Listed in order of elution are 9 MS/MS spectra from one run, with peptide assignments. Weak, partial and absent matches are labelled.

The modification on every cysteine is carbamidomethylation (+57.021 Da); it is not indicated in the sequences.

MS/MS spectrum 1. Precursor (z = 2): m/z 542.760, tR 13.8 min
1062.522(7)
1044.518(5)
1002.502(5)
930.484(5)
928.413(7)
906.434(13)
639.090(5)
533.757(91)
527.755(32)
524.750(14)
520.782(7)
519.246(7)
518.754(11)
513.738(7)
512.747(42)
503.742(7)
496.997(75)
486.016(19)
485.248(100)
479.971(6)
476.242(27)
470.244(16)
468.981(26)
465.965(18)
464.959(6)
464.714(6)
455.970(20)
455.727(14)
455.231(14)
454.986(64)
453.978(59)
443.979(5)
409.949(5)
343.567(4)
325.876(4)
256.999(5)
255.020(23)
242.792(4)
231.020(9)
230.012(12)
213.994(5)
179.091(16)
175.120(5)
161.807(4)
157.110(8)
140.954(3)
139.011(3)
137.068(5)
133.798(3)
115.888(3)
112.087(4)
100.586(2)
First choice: REQADFYR
Posterior probability: 70%
Observed mass: 1083.505 Da
Peaks accounted for: imm. R-NH3 at 112.087, y1-H2O at 157.110, y1 at 175.120, y7 2+ at 464.714, b4 at 485.248, prec-H2O 2+ at 533.757, y7 at 928.413

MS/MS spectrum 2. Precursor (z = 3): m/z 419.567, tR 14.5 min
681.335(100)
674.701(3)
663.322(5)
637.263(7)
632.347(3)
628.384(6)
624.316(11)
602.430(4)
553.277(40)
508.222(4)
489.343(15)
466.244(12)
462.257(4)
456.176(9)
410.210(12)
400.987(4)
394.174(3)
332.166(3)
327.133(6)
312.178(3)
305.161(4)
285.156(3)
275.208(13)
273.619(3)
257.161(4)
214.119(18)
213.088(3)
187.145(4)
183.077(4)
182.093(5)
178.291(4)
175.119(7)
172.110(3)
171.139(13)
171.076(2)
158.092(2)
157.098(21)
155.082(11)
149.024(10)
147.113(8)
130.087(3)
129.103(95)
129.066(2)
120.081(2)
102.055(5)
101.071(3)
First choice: no confident match
Observed mass: 1255.679 Da
Some peaks fit a peptide that may have been co-isolated: GVGASGSFR (2+, m/z 419.21): b2 at 157.098, y1 at 175.119, b3 at 214.119, b4 at 285.156, y4 at 466.244, y5 at 553.277, y7 at 681.335

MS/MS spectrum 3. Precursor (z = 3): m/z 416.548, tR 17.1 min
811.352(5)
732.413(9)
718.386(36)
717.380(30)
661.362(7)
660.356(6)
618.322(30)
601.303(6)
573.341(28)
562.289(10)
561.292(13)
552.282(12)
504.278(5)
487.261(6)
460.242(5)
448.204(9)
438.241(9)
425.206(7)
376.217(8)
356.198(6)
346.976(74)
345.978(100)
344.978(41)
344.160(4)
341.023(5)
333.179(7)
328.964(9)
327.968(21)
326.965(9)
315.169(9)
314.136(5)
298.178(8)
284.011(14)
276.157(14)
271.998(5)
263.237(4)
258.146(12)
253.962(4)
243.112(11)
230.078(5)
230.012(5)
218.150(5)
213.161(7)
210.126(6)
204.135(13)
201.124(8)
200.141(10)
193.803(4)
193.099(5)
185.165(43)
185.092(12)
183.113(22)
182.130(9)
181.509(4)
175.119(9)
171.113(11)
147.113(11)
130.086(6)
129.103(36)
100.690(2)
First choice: not identified
Observed mass: 1246.622 Da

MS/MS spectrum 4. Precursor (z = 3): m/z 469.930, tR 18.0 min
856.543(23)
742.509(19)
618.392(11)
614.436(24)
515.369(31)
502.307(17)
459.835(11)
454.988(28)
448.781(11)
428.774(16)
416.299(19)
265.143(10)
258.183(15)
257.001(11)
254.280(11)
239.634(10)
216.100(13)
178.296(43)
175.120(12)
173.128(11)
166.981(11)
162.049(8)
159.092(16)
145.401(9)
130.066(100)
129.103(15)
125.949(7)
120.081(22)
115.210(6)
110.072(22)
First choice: no peptide assigned
Observed mass: 1406.768 Da

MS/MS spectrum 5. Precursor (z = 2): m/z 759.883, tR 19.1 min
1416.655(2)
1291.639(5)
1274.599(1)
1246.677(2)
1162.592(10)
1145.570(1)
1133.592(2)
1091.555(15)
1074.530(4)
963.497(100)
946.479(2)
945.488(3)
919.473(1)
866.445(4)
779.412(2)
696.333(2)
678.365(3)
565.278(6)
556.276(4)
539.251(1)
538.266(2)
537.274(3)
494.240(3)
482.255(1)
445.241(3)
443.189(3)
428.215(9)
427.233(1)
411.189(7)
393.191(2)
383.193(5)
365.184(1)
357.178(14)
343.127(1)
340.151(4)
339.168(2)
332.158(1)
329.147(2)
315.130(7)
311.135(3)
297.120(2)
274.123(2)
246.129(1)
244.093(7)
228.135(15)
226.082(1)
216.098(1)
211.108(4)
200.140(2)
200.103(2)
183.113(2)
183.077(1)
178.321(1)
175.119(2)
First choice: LNEAQPSTIATSMR
Posterior probability: 99%
Molecular formula: C62H107N19O23S | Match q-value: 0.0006 | Protein: Eukaryotic translation initiation factor 6 (EIF6, P56537) | Observed mass: 1517.751 Da
Peaks accounted for: y1 at 175.119, AQ internal at 200.103, a2 at 200.140, b2-NH3 at 211.108, NE-CO internal at 216.098, NE-H2O internal at 226.082, b2 at 228.135, NE internal at 244.093, NEA-H2O internal at 297.120, EAQ-H2O internal at 311.135, NEA internal at 315.130, EAQ internal at 329.147, b3-H2O at 339.168, b3-NH3 at 340.151, b3 at 357.178, y3 at 393.191, b4-NH3 at 411.189, b4 at 428.215, NEAQ internal at 443.189, y9 2+ at 482.255, y4 at 494.240, y10-H2O 2+ at 537.274, b5-H2O at 538.266, b5-NH3 at 539.251, b5 at 556.276, y5 at 565.278, y6 at 678.365, y7 at 779.412, y8 at 866.445, y9-H2O at 945.488, y9-NH3 at 946.479, y9 at 963.497, y10-NH3 at 1074.530, y10 at 1091.555, y11-NH3 at 1145.570, y11 at 1162.592, y12-NH3 at 1274.599, y12 at 1291.639

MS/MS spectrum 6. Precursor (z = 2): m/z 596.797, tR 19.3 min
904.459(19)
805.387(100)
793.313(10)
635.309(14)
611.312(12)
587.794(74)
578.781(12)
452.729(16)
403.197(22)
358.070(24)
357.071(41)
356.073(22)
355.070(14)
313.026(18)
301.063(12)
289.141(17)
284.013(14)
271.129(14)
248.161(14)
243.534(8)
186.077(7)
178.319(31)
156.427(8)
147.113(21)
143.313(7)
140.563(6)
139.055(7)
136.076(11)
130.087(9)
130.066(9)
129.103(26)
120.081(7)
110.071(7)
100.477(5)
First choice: not identified
Observed mass: 1191.579 Da

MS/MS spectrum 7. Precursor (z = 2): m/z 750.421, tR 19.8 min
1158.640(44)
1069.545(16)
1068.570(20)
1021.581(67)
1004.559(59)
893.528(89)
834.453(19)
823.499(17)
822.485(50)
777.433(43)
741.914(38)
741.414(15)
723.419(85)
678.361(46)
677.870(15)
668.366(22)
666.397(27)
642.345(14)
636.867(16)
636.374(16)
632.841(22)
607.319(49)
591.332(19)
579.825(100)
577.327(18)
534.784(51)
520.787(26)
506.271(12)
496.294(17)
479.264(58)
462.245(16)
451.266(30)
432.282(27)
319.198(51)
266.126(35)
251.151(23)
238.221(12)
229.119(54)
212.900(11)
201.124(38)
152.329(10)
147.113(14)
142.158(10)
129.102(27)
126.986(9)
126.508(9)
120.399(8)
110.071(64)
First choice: DLLHQAVGPHLTAK
Posterior probability: 99%
Molecular formula: C67H110N20O19 | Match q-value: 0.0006 | Protein: Tumor necrosis factor alpha-induced protein 8-like protein 1 (TNFAIP8L1, Q8WVP5) | Observed mass: 1498.827 Da
Peaks accounted for: imm. H at 110.071, y1-H2O at 129.102, y1 at 147.113, a2 at 201.124, b2 at 229.119, LH internal at 251.151, HQ internal at 266.126, y3 at 319.198, y4 at 432.282, a4 at 451.266, b4 at 479.264, b10 2+ at 534.784, y11 2+ at 579.825, b11 2+ at 591.332, b5 at 607.319, b12-H2O 2+ at 632.841, y12 2+ at 636.374, y6 at 666.397, b13-H2O 2+ at 668.366, b6 at 678.361, y7 at 723.419, prec-H2O 2+ at 741.414, prec-NH3 2+ at 741.914, b7 at 777.433, y8 at 822.485, b8 at 834.453, y9 at 893.528, y10-NH3 at 1004.559, y10 at 1021.581, b10 at 1068.570, y11 at 1158.640

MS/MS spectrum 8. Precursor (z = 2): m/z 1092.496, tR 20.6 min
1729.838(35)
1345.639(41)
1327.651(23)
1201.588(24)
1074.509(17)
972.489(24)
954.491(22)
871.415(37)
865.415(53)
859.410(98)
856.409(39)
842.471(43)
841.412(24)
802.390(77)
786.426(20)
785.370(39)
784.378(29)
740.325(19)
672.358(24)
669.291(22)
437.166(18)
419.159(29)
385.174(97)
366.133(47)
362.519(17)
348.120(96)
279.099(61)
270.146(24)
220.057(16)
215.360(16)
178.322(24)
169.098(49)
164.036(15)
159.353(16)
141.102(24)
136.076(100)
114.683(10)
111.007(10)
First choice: unidentified
Observed mass: 2182.977 Da

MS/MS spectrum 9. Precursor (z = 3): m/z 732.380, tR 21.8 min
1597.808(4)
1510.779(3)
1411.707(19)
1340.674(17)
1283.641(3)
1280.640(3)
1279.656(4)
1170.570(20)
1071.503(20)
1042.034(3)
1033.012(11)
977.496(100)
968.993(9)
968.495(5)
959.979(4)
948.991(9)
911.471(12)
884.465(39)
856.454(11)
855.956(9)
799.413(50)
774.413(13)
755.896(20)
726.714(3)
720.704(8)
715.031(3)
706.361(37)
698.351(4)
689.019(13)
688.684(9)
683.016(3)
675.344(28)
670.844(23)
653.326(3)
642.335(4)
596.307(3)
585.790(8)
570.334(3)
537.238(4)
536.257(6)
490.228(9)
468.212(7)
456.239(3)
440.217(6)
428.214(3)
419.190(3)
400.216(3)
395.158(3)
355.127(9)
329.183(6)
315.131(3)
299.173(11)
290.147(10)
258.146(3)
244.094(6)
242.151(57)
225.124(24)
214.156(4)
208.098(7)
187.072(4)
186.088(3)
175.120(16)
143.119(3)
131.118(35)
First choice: LQGEGLSVAGIVCHVGKAEDR
Posterior probability: 99%
Molecular formula: C92H155N29O31S | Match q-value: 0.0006 | Protein: Dehydrogenase/reductase SDR family member 2, mitochondrial (DHRS2, Q13268) | Observed mass: 2194.118 Da
Peaks accounted for: y1 at 175.120, QG internal at 186.088, GE internal at 187.072, a2 at 214.156, b2-NH3 at 225.124, b2 at 242.151, GEG internal at 244.094, GLS internal at 258.146, y2 at 290.147, b3 at 299.173, QGE internal at 315.131, KAE internal at 329.183, y3 at 419.190, b4 at 428.214, y8 2+ at 456.239, b5-NH3 at 468.212, y4 at 490.228, y9 2+ at 536.257, y10 2+ at 585.790, y11 2+ at 642.335, y12 2+ at 670.844, y6 at 675.344, y13 2+ at 706.361, prec-NH3 3+ at 726.714, y14 2+ at 755.896, y7 at 774.413, y15 2+ at 799.413, y16 2+ at 855.956, y16 2+ iso1 at 856.454, y17 2+ at 884.465, y8 at 911.471, y18 2+ at 948.991, y19-H2O 2+ at 968.495, y19-NH3 2+ at 968.993, y19 2+ at 977.496, y20-NH3 2+ at 1033.012, y9 at 1071.503, y10 at 1170.570, y12 at 1340.674, y13 at 1411.707, y14 at 1510.779, y15 at 1597.808

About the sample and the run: Source organism: Homo sapiens. Conditions of this sample: strain: HepG2; material: cell lysate; extract: biotinylated RNA probe streptavidin pull-down; fraction: gel band 08. Cleaved with trypsin. Data were collected on Orbitrap Fusion Lumos.